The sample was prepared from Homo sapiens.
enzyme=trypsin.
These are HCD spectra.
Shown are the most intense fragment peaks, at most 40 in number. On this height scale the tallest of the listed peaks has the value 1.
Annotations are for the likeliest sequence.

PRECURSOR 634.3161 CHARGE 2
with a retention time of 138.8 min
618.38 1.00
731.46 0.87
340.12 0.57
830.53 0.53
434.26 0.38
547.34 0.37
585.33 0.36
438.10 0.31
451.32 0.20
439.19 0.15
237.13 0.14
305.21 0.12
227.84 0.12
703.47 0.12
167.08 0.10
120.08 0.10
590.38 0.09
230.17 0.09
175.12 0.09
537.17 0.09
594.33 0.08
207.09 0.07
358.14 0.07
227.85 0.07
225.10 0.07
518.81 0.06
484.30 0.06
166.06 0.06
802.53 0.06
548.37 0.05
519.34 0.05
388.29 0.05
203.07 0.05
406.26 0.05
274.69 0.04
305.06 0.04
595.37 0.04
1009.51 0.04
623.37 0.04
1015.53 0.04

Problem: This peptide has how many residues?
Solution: 8 residues.

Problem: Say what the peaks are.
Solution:
203.07,y(2)-H3PO4
237.13,int. VH
305.06,int. HS[Phospho]
305.21,whole tag
340.12,y(3)-H3PO4
406.26,a(1)
434.26,b(1)
438.10,y(3)
439.19,y(4)-H3PO4
484.30,b(6)²⁺
518.81,b(7)-H3PO4²⁺
519.34,a(2)
537.17,y(4)
547.34,b(2)
585.33,parent-H3PO4²⁺
590.38,a(3)
618.38,b(3)
703.47,a(4)
731.46,b(4)
802.53,a(5)
830.53,b(5)

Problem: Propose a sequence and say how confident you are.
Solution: [TMTpro]-EIAIVHS[Phospho]D - 0.99

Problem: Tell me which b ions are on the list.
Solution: b1, b2, b3, b4, b5 and b6.

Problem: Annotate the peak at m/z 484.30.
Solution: m/z 484.30 = b(6)²⁺; the first 6 residues (EIAIVH), charge 2+.

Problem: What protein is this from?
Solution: Pinin (PNN, Q9H307), residues 341 to 348.